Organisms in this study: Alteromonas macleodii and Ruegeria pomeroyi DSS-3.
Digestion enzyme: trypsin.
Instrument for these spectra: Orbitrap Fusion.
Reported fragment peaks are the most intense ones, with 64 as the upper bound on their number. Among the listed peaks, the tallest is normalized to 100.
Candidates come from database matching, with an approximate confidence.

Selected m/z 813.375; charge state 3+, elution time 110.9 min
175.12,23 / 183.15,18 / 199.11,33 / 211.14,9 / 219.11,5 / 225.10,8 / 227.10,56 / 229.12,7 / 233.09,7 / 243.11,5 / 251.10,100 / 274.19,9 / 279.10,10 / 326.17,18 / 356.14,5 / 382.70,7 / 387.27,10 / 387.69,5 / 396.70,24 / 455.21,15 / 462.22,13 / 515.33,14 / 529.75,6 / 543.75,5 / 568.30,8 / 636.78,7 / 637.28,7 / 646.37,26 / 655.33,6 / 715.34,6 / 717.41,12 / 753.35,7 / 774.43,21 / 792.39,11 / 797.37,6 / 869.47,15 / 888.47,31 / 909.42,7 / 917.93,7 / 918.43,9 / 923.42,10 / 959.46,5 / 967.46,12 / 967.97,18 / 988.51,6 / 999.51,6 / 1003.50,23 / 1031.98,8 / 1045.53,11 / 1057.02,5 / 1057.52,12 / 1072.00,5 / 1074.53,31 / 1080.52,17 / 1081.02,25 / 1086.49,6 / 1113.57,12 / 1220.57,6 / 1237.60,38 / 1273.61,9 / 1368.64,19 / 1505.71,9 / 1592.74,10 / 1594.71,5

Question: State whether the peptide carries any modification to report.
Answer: No, there is none to report.

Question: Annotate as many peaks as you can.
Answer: y(1) at 175.12 | int. PE-CO at 199.11 | int. SH at 225.10 | int. PE at 227.10 | int. EV at 229.12 | int. NGA at 243.11 | a(2) at 251.10 | y(2) at 274.19 | b(2) at 279.10 | int. PEV at 326.17 | int. SHM at 356.14 | y(3) at 387.27 | int. PEVE at 455.21 | y(4) at 515.33 | int. PEVEL at 568.30 | y(5) at 646.37 | int. PEVELS at 655.33 | y(6) at 717.41 | y(13) 2+ at 753.35 | y(7) at 774.43 | y(8) at 888.47 | y(16)-NH3 2+ at 909.42 | y(16) 2+ at 917.93 | y(16) 2+ isotope at 918.43 | y(17) 2+ at 967.46 | y(17) 2+ isotope at 967.97 | y(9) at 1003.50 | y(18) 2+ at 1031.98 | y(19)-NH3 2+ at 1072.00 | y(10) at 1074.53 | y(19) 2+ at 1080.52 | y(19) 2+ isotope at 1081.02 | y(11)-NH3 at 1220.57 | y(11) at 1237.60 | y(12) at 1368.64 | y(13) at 1505.71 | y(14) at 1592.74

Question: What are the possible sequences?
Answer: DYPEVELSHMYADNGAMQLVR [very high]

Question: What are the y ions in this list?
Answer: y1, y2, y3, y4, y5, y6, y7, y8, y9, y10, y11, y12, y13, y14, y16, y17, y18 and y19.

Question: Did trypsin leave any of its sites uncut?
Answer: No site was missed.

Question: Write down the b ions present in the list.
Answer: b2.

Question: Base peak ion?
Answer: m/z: 251.10 | Ion: a(2) | Description: the first 2 residues (DY), charge 1+, minus CO